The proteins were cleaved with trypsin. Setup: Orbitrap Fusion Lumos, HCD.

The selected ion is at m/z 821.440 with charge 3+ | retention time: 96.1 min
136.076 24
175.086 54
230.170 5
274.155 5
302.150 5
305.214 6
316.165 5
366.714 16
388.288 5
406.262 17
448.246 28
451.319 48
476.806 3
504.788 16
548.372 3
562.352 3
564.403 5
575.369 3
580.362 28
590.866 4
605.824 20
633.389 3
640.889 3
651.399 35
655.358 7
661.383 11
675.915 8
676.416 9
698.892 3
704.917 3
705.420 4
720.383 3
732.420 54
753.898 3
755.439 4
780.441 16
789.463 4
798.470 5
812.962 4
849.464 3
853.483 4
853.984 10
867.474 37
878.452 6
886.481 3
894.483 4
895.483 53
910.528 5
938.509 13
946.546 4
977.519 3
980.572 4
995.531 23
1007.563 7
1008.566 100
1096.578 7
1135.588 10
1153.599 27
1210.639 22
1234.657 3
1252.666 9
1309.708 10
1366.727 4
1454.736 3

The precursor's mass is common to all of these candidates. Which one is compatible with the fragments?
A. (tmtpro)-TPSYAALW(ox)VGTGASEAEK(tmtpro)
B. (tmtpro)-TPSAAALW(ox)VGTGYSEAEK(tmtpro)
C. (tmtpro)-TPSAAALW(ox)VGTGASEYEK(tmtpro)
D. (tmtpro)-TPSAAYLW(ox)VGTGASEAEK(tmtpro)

Answer: D

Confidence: fairly confident
Explained peaks:
* 1008.566 = b7
* 732.420 = b5
* 895.483 = b6
* 451.319 = y1
* 867.474 = y5
* 651.399 = y3
* 580.362 = y2
* 1153.599 = y9
* 136.076 = Y immonium
* 995.531 = y7
* 1210.639 = b8
* 406.262 = b1
* 780.441 = y4
* 938.509 = y6
* 661.383 = b4
* 1135.588 = y9-H2O
* 1309.708 = b9
* 1252.666 = y10
* 1096.578 = y8
* 305.214 = intact tag
* 274.155 = W(ox)V-CO internal
* 316.165 = LW(ox) internal
* 302.150 = W(ox)V internal
* 1366.727 = b10
* 980.572 = a7
* 1234.657 = y10-H2O
* 633.389 = y3-H2O
* 977.519 = y7-H2O
* 562.352 = a3
* 1454.736 = y11
* 849.464 = y5-H2O